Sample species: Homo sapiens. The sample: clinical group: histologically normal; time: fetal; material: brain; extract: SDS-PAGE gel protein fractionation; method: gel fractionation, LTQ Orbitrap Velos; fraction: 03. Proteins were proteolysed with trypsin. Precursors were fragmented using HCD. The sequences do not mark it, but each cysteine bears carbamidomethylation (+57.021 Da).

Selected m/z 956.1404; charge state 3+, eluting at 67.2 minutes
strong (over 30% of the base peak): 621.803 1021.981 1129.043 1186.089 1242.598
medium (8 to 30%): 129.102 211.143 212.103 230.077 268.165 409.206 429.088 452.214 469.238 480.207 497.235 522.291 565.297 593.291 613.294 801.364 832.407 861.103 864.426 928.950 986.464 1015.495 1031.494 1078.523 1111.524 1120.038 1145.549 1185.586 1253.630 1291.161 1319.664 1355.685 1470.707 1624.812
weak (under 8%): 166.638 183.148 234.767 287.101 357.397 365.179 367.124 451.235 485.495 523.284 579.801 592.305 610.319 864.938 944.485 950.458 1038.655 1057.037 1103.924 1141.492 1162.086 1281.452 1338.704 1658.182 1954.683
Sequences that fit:
1. DNGPLITLADEKEDLPNSSTSFLFDK 0.99
PTMs: none
Formula: C126H196N30O46
Bonds covered: 16 of 25
From protein: Neurobeachin (NBEA, Q8NFP9)
Taxon: Homo sapiens
Observed mass: 2865.399 Da
Stretches of unproven order: D1-N2, P4-L5, K12-E13, S18-F22, F24-K26
Peak labels: 129.102 [y1-H2O]; 183.148 [internal-PL-CO]; 211.143 [internal-PL]; 212.103 [internal-PN]; 230.077 [b2]; 268.165 [internal-GPL]; 287.101 [b3]; 367.124 [b4-NH3]; 409.206 [y3]; 469.238 [a5]; 480.207 [b5-NH3]; 497.235 [b5]; 522.291 [y4]; 592.305 [b6-H2O]; 593.291 [b6-NH3]; 610.319 [b6]; 613.294 [y11-NH3++]; 621.803 [y11++]; 864.426 [y15++]; 928.950 [y16++]; 950.458 [precursor-NH3+++]; 986.464 [y17++]; 1021.981 [y18++]; 1031.494 [y9]; 1078.523 [y19++]; 1120.038 [y20-H2O++]; 1129.043 [y20++]; 1145.549 [y10]; 1185.586 [y21++]; 1186.089 [y21++ isotope]; 1242.598 [y11]; 1355.685 [y12]; 1470.707 [y13]; 1624.812 [b15]